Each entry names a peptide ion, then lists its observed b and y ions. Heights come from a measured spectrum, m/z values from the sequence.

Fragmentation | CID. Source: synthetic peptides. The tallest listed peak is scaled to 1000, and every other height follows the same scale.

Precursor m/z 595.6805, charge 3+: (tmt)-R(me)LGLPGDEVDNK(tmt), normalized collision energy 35
188.642|10(y1++) 245.663|10(y2++) 257.189|20(b2++) 285.700|10(b3++)
342.242|40(b4++) 352.711|20(y4++) 376.276|150(y1) 390.768|30(b5++)
400.287|30(b1) 419.279|20(b6++) 474.745|40(y6++) 476.793|1000(b7++)
490.319|620(y2) 503.256|20(y7++) 513.371|30(b2) 541.314|330(b8++)
551.783|110(y8++) 570.393|70(b3) 590.848|20(b9++) 605.346|340(y3)
608.325|20(y9++) 636.835|10(y10++) 648.361|880(b10++) 683.477|70(b4)
693.377|20(y11++) 704.414|170(y4) 705.383|230(b11++) 780.529|20(b5)
833.457|350(y5) 837.551|20(b6) 948.484|10(y6) 952.578|50(b7)
1005.505|10(y7) 1081.620|30(b8) 1102.558|10(y8) 1295.716|10(b10)

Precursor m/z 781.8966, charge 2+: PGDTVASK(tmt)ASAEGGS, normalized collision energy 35
270.108|340(b3) 349.135|70(y4) 371.156|110(b4) 420.173|70(y5)
468.253|10(y8++) 470.225|190(b5) 493.279|110(b8++) 507.205|90(y6)
528.798|200(b9++) 541.262|140(b6) 547.288|10(y10++) 572.314|150(b10++)
578.242|180(y7) 596.822|10(y11++) 607.833|160(b11++) 628.294|130(b7)
647.346|30(y12++) 672.354|1000(b12++) 700.865|320(b13++) 704.859|20(y13++)
729.375|410(b14++) 733.370|70(y14++) 935.500|220(y8) 985.552|550(b8)
1022.532|580(y9) 1056.589|440(b9) 1093.569|730(y10) 1143.621|210(b10)
1192.637|120(y11) 1214.658|140(b11) 1293.685|60(y12) 1343.700|10(b12)
1408.712|40(y13) 1465.733|10(y14)

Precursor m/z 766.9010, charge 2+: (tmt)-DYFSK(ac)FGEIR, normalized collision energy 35
288.203|760(y2) 311.171|10(y5++) 345.197|720(b1) 417.246|20(y3)
439.740|40(y7++) 456.737|10(b5++) 474.267|110(y4) 508.260|390(b2)
530.271|40(b6++) 558.782|60(b7++) 621.336|220(y5) 623.303|40(b8++)
655.329|430(b3) 742.361|290(b4) 791.441|140(y6) 878.473|420(y7)
912.466|630(b5) 1025.542|400(y8) 1059.535|350(b6) 1116.556|210(b7)
1188.605|630(y9) 1245.599|1000(b8) 1358.683|190(b9)

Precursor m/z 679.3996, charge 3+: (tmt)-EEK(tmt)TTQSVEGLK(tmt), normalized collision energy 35
359.213|140(b1) 376.276|480(y1) 423.260|40(b3++) 473.784|100(b4++)
488.255|180(b2) 489.360|120(y2) 524.308|280(b5++) 545.819|60(y8++)
546.381|760(y3) 588.337|700(b6++) 596.343|100(y9++) 631.853|640(b7++)
675.424|80(y4) 681.387|60(b8++) 745.909|1000(b9++) 774.492|460(y5)
774.972|540(y10++) 830.962|300(b11++) 839.493|360(y11++) 845.513|40(b3)
861.524|320(y6) 946.561|40(b4) 989.583|80(y7) 1047.609|20(b5)
1090.631|60(y8) 1175.667|20(b6) 1191.678|20(y9) 1490.810|20(b9)

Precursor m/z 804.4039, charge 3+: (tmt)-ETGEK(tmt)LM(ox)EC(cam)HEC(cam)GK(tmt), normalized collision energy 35
593.328|750(y3) 646.325|250(b4) 696.876|500(b8++) 722.370|500(y4)
776.891|1000(b9++) 909.942|500(b11++) 1019.460|250(y6) 1027.000|250(y13++)

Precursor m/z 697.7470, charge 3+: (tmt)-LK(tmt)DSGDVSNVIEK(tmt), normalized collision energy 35
343.254|10(b1) 350.760|20(b2++) 359.239|20(y4++) 376.276|160(y1)
408.273|540(b3++) 451.789|20(b4++) 480.300|10(b5++) 505.318|310(y2)
537.813|1000(b6++) 587.348|210(b7++) 618.402|570(y3) 630.864|140(b8++)
687.885|610(b9++) 717.471|120(y4) 737.419|540(b10++) 793.961|180(b11++)
815.539|40(b3) 831.514|80(y5) 858.483|150(b12++) 874.993|30(y12++)
918.546|150(y6) 959.593|60(b5) 1017.614|230(y7) 1074.620|30(b6)
1173.688|20(b7) 1260.720|20(b8) 1276.695|110(y10) 1374.763|10(b9)
1473.831|10(b10)

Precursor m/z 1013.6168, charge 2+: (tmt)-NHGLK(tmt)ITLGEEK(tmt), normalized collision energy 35
344.213|135(b1) 376.276|648(y1) 453.261|135(y6++) 481.272|284(b2)
505.318|689(y2) 538.294|257(b3) 561.363|27(b6++) 611.887|68(b7++)
634.361|176(y3) 651.378|243(b4) 668.429|149(b8++) 688.432|54(y8++)
691.382|959(y4) 696.940|81(b9++) 744.974|54(y9++) 761.461|122(b10++)
773.484|716(y10++) 804.466|432(y5) 825.983|135(b11++) 842.014|1000(y11++)
905.514|933(y6) 1018.598|162(y7) 1121.719|541(b6) 1222.767|189(b7)
1335.851|432(b8) 1375.856|487(y8) 1392.873|122(b9) 1488.940|108(y9)
1521.915|541(b10) 1545.962|541(y10) 1650.958|432(b11) 1683.021|284(y11)

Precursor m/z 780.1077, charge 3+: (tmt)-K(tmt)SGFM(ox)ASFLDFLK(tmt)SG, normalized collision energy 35
439.779|167(b4++) 513.296|250(b5++) 520.329|750(y3) 548.815|250(b6++)
578.334|83(y8++) 587.428|83(b1) 592.331|333(b7++) 633.413|1000(y4)
657.369|417(y10++) 665.865|750(b8++) 722.407|500(b9++) 853.455|584(b11++)
878.550|333(b4) 895.509|1000(y6) 909.997|417(b12++) 1008.593|500(y7)
1155.661|167(y8) 1242.693|167(y9)

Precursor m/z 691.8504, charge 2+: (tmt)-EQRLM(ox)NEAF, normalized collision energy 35
237.123|20(y2) 359.213|230(b1) 378.732|30(b4++) 448.718|20(y7++)
452.250|70(b5++) 480.209|40(y4) 487.271|80(b2) 509.271|180(b6++)
512.748|30(y8++) 573.792|820(b7++) 609.311|1000(b8++) 627.244|280(y5)
643.372|200(b3) 740.328|50(y6) 756.457|40(b4) 896.429|30(y7)
903.492|40(b5) 1017.535|10(b6) 1024.488|150(y8) 1146.578|20(b7)

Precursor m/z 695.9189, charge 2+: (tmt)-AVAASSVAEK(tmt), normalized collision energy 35
301.207|209(b1) 376.276|698(y1) 381.732|23(y5++) 400.276|465(b2)
425.248|23(y6++) 460.766|93(y7++) 471.313|256(b3) 496.285|116(y8++)
505.318|302(y2) 542.350|279(b4) 545.819|140(y9++) 576.355|465(y3)
629.382|395(b5) 675.424|1000(y4) 716.414|209(b6) 762.456|558(y5)
815.482|186(b7) 849.488|279(y6) 886.520|256(b8) 920.525|279(y7)
991.562|302(y8) 1015.562|395(b9) 1090.631|209(y9)